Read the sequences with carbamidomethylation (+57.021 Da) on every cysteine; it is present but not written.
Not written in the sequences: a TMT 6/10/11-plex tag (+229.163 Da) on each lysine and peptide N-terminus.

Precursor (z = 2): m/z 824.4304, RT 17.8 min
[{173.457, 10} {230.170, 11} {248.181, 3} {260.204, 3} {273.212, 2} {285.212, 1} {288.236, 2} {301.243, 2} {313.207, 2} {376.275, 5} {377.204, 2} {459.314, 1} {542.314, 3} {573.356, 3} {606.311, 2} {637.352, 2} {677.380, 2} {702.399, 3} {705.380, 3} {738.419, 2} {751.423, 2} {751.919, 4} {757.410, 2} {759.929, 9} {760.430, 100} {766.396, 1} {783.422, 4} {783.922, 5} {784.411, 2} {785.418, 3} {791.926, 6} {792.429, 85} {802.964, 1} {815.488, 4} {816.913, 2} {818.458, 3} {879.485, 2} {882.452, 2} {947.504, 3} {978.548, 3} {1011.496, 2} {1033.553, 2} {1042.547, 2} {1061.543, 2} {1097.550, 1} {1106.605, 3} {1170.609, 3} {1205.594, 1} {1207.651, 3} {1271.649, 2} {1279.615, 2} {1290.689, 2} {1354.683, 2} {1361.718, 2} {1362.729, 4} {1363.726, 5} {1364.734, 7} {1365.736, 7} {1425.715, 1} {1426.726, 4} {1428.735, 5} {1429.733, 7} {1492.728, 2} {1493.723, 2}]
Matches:
* M[+15.9949]TQYLENM[+15.9949]K, 0.90
Modified residues: oxidation on M1 and oxidation on M8
Elemental formula: C65[13C]8H120N14[15N]2O22S2
Theoretical neutral mass: 1646.8414 Da
Error: +3.0 ppm
Backbone bonds with an ion: 7 of 8
Protein: NADH-cytochrome b5 reductase 2 (CYB5R2, Q6BCY4)
Residues: 102-110
Neutral mass: 1646.846 Da
Assigned peaks:
m/z 230.170: intact tag
m/z 376.275: y1+
m/z 377.204: b1+
m/z 459.314: y2-CH4SO+
m/z 542.314: b3-CH4SO+
m/z 573.356: y3-CH4SO+
m/z 606.311: b3+
m/z 637.352: y3+
m/z 702.399: y4-CH4SO+
m/z 705.380: b4-CH4SO+
m/z 766.396: y4+
m/z 792.429: p-CH4SO++
m/z 818.458: b5-CH4SO+
m/z 879.485: y5+
m/z 882.452: b5+
m/z 947.504: b6-CH4SO+
m/z 978.548: y6-CH4SO+
m/z 1011.496: b6+
m/z 1042.547: y6+
m/z 1061.543: b7-CH4SO+
m/z 1106.605: y7-CH4SO+
m/z 1170.609: y7+
m/z 1207.651: y8-CH4SO+
m/z 1271.649: y8+

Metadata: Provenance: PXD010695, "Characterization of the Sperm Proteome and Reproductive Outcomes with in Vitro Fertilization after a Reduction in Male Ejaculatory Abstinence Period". The biological material was derived from Homo sapiens. Conditions of this sample: material: sperm from semen; clinical group: normal. Proteins were cut into peptides with trypsin. Setup: Orbitrap Fusion, HCD.